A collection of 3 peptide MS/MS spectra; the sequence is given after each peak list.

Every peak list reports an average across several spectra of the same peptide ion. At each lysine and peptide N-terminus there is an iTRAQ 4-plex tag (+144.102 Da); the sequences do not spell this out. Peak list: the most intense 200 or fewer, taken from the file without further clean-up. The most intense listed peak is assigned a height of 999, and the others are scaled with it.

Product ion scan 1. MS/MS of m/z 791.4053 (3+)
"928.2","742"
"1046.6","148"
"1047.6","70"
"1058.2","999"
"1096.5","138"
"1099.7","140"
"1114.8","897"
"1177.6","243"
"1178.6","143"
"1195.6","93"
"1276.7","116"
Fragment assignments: 928.2 is y14++, 1046.6 is y7+, 1047.6 is y7+ isotope, 1058.2 is y16++, 1096.5 is b8+, 1099.7 is b16++, 1177.6 is y8+, 1178.6 is y8+ isotope, 1195.6 is b9+, 1276.7 is y9+
Peptide: LMEYGNMLVMEQENVKR [high, 90%]
Intensity explained: 76%

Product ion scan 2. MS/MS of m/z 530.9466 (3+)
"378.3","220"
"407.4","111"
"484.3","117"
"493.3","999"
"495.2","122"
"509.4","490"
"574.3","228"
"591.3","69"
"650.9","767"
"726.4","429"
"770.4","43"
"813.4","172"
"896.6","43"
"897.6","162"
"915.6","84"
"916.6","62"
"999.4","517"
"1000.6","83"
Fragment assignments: 378.3 is y2+, 407.4 is b6++, 493.3 is y3+, 574.3 is y4-H2O+, 650.9 is b11++, 726.4 is b5+, 813.4 is b6+, 999.4 is b8+, 1000.6 is b8+ isotope
Peptide: SFFTVSGEVDSK [high, 90%]
Intensity explained: 75%

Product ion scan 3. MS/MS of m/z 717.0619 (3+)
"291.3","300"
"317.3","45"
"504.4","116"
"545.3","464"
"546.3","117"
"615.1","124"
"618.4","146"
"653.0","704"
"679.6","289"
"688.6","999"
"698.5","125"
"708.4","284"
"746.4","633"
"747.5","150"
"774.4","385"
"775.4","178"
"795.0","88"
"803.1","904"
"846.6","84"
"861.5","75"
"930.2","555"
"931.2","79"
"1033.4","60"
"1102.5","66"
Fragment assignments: 291.3 is y1+, 317.3 is b2+, 545.3 is b4+, 546.3 is b4+ isotope, 615.1 is y9-H2O++, 618.4 is y4+, 653.0 is b9++, 679.6 is y10-H2O++, 688.6 is y10++, 774.4 is b6+, 775.4 is b6+ isotope, 803.1 is y12++, 930.2 is b15++
Peptide: ATLDNDEEKVGADIVK [high, 90%]
Intensity explained: 75%

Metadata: Species of origin: Arabidopsis thaliana. Note that fragmentation was by CID. Fragment m/z values are accurate only to about 0.5.